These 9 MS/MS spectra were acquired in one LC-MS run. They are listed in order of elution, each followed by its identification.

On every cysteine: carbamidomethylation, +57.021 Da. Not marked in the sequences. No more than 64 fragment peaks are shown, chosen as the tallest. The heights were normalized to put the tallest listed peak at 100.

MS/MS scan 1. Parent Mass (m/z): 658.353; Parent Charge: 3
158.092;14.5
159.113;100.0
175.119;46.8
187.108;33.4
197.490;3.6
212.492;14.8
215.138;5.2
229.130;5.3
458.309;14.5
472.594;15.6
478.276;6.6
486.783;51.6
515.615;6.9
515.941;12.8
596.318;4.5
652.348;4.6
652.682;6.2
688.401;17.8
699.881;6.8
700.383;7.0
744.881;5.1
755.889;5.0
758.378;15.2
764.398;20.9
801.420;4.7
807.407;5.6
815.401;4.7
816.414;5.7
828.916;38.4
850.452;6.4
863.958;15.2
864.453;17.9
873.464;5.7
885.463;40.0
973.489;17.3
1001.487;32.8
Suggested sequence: SVLEESRAEQRTEIVAR [90%]
PTMs: none | Monoisotopic mass: 1972.0338 Da | Precursor neutral mass: 1972.037 Da
Peak labels: 158.092 (y1-NH3); 159.113 (a2); 175.119 (y1); 187.108 (b2); 229.130 (y2-NH3); 458.309 (y4); 478.276 (y8-NH3 2+); 486.783 (y8 2+); 596.318 (y15 3+); 652.348 (parent-H2O 3+); 652.682 (parent-NH3 3+); 688.401 (y6); 699.881 (y12-NH3 2+); 700.383 (y12-NH3 2+ isotope); 758.378 (b13 2+); 764.398 (y13-NH3 2+); 801.420 (b7); 828.916 (y14-NH3 2+); 864.453 (b15 2+); 885.463 (y15-NH3 2+); 973.489 (a9); 1001.487 (b9)

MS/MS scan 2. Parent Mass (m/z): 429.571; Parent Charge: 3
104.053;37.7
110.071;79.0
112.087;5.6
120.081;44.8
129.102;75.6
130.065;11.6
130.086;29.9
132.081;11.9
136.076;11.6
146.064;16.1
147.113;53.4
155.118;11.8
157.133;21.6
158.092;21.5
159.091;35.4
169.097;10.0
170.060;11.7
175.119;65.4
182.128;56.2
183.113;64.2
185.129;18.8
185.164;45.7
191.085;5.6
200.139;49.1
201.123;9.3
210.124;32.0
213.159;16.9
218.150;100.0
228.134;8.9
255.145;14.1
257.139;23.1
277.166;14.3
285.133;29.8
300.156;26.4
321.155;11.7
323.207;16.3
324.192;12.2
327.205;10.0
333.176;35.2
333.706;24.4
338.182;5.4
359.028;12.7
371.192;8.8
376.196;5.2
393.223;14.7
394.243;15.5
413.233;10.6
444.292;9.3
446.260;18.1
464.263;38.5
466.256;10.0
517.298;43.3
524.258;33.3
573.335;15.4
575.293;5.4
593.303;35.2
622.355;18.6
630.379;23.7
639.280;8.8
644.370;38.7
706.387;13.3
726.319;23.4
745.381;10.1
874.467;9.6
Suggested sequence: HFKPALEAAFR [99%]
PTMs: none | Monoisotopic mass: 1285.6931 Da | Protein match: Peptidyl-dipeptidase Dcp (HYPDE_39613, N0BGP4) | Precursor neutral mass: 1285.691 Da
Peak labels: 110.071 (imm H); 112.087 (imm R-NH3); 120.081 (imm F); 158.092 (y1-NH3); 175.119 (y1); 257.139 (a2); 285.133 (b2); 376.196 (y3-NH3); 393.223 (y3); 413.233 (b3); 464.263 (y4); 575.293 (y5-H2O); 593.303 (y5); 706.387 (y6); 874.467 (y8)
Probably co-isolated: QVLALDAK (2+), giving 147.113 (y1); 218.150 (y2); 228.134 (b2); 333.176 (y3); 446.260 (y4); 517.298 (y5); 630.379 (y6)

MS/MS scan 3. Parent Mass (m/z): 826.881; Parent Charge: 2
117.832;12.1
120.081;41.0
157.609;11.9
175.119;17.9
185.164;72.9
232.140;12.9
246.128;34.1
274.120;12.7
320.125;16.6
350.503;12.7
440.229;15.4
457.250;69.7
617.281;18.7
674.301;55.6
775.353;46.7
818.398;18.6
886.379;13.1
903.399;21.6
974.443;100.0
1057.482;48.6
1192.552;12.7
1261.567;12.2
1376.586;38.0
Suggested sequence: VIDGFM(ox)AQTGCPQGR [99%]
PTMs: oxidation on M6 | Monoisotopic mass: 1651.7447 Da | Protein match: Peptidyl-prolyl cis-trans isomerase (HYPDE_33783, N0B4I2) | Precursor neutral mass: 1651.747 Da
Peak labels: 120.081 (imm F); 175.119 (y1); 185.164 (a2); 232.140 (y2); 320.125 (internal DGF); 440.229 (y4-NH3); 457.250 (y4); 617.281 (y5); 674.301 (y6); 775.353 (y7); 886.379 (y8-NH3); 903.399 (y8); 974.443 (y9); 1057.482 (y10-CH4SO); 1261.567 (y12-CH4SO)

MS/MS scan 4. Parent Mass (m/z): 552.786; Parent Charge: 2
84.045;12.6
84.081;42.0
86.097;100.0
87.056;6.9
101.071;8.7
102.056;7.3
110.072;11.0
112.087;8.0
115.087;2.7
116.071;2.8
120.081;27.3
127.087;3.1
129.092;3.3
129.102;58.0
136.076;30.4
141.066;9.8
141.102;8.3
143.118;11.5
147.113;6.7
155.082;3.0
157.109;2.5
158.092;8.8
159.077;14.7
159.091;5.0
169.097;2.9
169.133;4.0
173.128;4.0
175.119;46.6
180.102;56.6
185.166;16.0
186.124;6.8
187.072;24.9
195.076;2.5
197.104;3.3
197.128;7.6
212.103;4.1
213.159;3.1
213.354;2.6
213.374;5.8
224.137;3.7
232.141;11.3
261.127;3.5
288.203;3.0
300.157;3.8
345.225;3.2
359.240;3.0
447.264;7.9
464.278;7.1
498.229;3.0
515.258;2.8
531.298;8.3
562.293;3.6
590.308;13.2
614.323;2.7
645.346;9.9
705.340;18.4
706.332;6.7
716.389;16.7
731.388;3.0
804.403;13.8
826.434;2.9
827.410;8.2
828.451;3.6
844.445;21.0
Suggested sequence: LM(ox)QANWIGR [99%]
PTMs: oxidation on M2 | Monoisotopic mass: 1103.5546 Da | Precursor neutral mass: 1103.557 Da
Peak labels: 84.045 (imm Q-NH3); 86.097 (imm L/I); 87.056 (imm N); 101.071 (imm Q); 112.087 (imm R-NH3); 157.109 (y1-H2O); 158.092 (y1-NH3); 159.091 (imm W); 175.119 (y1); 197.128 (b2-CH4SO); 232.141 (y2); 261.127 (b2); 345.225 (y3); 531.298 (y4); 645.346 (y5); 716.389 (y6); 827.410 (y7-NH3); 844.445 (y7)

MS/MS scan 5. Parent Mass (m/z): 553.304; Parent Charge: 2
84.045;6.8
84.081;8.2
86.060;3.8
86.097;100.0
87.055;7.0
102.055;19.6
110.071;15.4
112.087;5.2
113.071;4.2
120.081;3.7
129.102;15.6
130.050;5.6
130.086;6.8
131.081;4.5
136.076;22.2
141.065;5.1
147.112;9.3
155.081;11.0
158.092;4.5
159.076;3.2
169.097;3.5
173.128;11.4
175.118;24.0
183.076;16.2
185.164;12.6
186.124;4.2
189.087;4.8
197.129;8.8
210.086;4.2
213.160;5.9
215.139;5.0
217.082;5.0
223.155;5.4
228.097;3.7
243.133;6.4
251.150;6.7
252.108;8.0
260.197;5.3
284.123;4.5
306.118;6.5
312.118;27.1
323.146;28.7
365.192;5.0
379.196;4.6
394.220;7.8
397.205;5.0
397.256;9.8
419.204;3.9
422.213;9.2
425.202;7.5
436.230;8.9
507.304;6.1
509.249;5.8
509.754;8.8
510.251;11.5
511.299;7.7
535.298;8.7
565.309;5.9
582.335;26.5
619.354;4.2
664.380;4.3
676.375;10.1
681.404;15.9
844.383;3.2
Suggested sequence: (pyro)-QAELVAQHVK [99%]
PTMs: cyclisation to pyroglutamate on the N-terminus | Monoisotopic mass: 1104.5928 Da | Protein match: NAD(P) transhydrogenase subunit alpha part 1 (HYPDE_36753, N0B9X7) | Precursor neutral mass: 1104.593 Da
Peak labels: 84.045 (a1); 84.081 (imm K-NH3); 86.097 (imm L/I); 102.055 (imm E); 110.071 (imm H); 129.102 (y1-H2O); 130.086 (y1-NH3); 147.112 (y1); 155.081 (a2); 183.076 (b2); 185.164 (internal LV-CO); 213.160 (internal LV); 215.139 (internal EL-CO); 243.133 (internal EL); 284.123 (a3); 312.118 (b3); 365.192 (internal QHV); 397.205 (a4); 425.202 (b4); 436.230 (internal VAQH); 511.299 (y4); 565.309 (y5-NH3); 582.335 (y5); 664.380 (y6-NH3); 681.404 (y6)

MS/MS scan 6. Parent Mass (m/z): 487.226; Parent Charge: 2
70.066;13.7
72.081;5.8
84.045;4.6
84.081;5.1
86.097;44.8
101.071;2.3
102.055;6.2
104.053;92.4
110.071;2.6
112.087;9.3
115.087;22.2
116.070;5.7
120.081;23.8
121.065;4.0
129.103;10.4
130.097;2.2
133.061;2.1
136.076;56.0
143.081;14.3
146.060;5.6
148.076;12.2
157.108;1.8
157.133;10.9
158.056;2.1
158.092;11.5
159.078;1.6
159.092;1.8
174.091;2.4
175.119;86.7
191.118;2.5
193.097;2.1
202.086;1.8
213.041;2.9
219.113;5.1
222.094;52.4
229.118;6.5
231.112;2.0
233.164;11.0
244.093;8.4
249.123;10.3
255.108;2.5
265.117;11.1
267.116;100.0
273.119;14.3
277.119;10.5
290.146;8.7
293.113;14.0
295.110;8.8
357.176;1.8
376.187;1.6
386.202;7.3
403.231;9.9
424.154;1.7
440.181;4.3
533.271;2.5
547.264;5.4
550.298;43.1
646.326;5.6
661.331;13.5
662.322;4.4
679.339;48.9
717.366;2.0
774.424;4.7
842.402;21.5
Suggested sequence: MYEFLDR [99%]
PTMs: none | Monoisotopic mass: 972.4375 Da | Precursor neutral mass: 972.437 Da
Peak labels: 84.045 (imm E-H2O); 86.097 (imm L/I); 102.055 (imm E); 104.053 (imm M); 112.087 (imm R-NH3); 120.081 (imm F); 136.076 (imm Y); 157.108 (y1-H2O); 158.092 (y1-NH3); 175.119 (y1); 229.118 (internal LD); 249.123 (internal EF-CO); 265.117 (internal YE-CO); 267.116 (a2); 273.119 (y2-NH3); 277.119 (internal EF); 290.146 (y2); 293.113 (internal YE); 295.110 (b2); 376.187 (internal FLD); 386.202 (y3-NH3); 403.231 (y3); 424.154 (b3); 440.181 (internal YEF); 533.271 (y4-NH3); 550.298 (y4); 661.331 (y5-H2O); 679.339 (y5); 842.402 (y6)

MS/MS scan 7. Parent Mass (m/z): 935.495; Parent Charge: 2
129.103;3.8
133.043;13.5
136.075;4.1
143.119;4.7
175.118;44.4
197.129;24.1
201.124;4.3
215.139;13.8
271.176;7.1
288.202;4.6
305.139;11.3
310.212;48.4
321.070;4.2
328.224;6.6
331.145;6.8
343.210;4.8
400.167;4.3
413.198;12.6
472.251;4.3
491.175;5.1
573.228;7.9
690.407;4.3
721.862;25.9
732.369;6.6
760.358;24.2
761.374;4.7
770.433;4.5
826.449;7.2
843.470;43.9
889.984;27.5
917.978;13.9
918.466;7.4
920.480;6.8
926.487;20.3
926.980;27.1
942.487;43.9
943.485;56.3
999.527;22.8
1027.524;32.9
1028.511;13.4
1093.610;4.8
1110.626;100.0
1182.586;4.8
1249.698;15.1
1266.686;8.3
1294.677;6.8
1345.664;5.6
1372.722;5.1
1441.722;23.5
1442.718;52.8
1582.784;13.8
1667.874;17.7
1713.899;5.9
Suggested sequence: GICCLRPGIPGLSSNIR [90%]
PTMs: only the fixed ones | Monoisotopic mass: 1868.9713 Da | Protein match: Polyphosphate kinase (ppk, A0A1I7NQ91) | Precursor neutral mass: 1868.975 Da
Peak labels: 133.043 (imm C(cam)); 143.119 (a2); 175.118 (y1); 201.124 (internal LS); 271.176 (y2-NH3); 288.202 (y2); 321.070 (internal CC); 331.145 (b3); 472.251 (y4-NH3); 491.175 (b4); 690.407 (y13 2+); 732.369 (a6); 760.358 (b6); 770.433 (y14 2+); 826.449 (y8-NH3); 843.470 (y8); 926.487 (parent-H2O 2+); 926.980 (parent-NH3 2+); 999.527 (a9); 1027.524 (b9); 1093.610 (y11-NH3); 1110.626 (y11); 1249.698 (y12-NH3); 1266.686 (a12); 1294.677 (b12); 1582.784 (b15)

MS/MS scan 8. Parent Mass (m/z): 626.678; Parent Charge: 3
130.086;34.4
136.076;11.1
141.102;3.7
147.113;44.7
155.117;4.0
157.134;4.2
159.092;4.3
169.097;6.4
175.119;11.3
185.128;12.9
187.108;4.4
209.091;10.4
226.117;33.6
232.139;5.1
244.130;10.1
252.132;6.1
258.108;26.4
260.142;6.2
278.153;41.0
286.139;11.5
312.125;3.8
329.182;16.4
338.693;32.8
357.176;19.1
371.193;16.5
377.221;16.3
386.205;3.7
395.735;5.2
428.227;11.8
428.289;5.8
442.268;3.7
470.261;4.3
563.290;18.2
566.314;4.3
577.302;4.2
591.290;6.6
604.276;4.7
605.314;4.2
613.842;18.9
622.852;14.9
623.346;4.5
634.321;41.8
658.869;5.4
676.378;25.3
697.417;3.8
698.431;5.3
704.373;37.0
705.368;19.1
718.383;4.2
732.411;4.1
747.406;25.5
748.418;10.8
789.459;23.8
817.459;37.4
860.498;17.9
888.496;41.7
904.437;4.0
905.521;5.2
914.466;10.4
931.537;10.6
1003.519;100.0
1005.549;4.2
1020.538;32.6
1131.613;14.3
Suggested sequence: VGDRYILADKLAADVMK [99%]
PTMs: none | Monoisotopic mass: 1877.0081 Da | Precursor neutral mass: 1877.012 Da
Peak labels: 130.086 (y1-NH3); 136.076 (imm Y); 147.113 (y1); 157.134 (internal LA-CO); 185.128 (internal LA); 244.130 (a3); 258.108 (internal AAD); 260.142 (y2-H2O); 278.153 (y2); 286.139 (internal ADV); 357.176 (internal AADV); 371.193 (internal LAAD); 377.221 (y3); 428.227 (b4); 563.290 (y5); 566.314 (b10 2+); 591.290 (b5); 613.842 (b11-H2O 2+); 622.852 (b11 2+); 634.321 (y6); 676.378 (a6); 704.373 (b6); 747.406 (y7); 789.459 (a7); 817.459 (b7); 860.498 (a8); 888.496 (b8); 1003.519 (b9); 1131.613 (b10)

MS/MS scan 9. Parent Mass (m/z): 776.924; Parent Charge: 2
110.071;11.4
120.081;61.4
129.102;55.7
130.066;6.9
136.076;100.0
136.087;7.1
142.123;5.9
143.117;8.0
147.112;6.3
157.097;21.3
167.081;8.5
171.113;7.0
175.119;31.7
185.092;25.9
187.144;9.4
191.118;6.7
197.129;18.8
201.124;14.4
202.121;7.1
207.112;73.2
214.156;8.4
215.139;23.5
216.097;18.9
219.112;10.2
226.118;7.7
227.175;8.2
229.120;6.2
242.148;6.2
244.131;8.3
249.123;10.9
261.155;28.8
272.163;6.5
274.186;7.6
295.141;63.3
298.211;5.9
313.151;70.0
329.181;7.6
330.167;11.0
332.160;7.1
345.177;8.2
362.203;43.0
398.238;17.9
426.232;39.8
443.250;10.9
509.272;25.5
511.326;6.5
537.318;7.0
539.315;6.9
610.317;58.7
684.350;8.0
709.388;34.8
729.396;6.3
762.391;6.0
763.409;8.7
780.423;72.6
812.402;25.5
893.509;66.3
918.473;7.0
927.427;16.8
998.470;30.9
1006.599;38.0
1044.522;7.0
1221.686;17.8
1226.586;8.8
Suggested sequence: AYPSQILAVTFTNK [99%]
PTMs: none | Monoisotopic mass: 1551.8297 Da | Precursor neutral mass: 1551.833 Da
Peak labels: 120.081 (imm F); 129.102 (y1-H2O); 136.076 (imm Y); 143.117 (internal AV-CO); 147.112 (y1); 157.097 (internal PS-CO); 167.081 (internal PS-H2O); 171.113 (internal AV); 185.092 (internal PS); 201.124 (internal VT); 207.112 (a2); 214.156 (internal QI-CO); 216.097 (internal SQ); 227.175 (internal IL); 242.148 (internal QI); 244.131 (y2-NH3); 249.123 (internal TF); 261.155 (y2); 295.141 (internal PSQ-H2O); 298.211 (internal ILA); 313.151 (internal PSQ); 329.181 (internal SQI); 332.160 (b3); 345.177 (y3-NH3); 362.203 (y3); 426.232 (internal PSQI); 509.272 (y4); 539.315 (internal PSQIL); 610.317 (y5); 709.388 (y6); 780.423 (y7); 893.509 (y8); 1006.599 (y9); 1221.686 (y11)

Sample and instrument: The sample material stems from Hyphomicrobium sp. MC8b. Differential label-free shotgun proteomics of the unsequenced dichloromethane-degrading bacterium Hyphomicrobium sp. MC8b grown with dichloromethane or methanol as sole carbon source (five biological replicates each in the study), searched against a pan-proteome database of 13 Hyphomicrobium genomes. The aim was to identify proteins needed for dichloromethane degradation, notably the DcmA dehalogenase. The sample: strain: MC8b; material: cells; medium: mineral minimal medium; time: exponential phase; genome: PRJEB40967. Cleavage enzyme: trypsin. Note that the instrument was Q Exactive HF.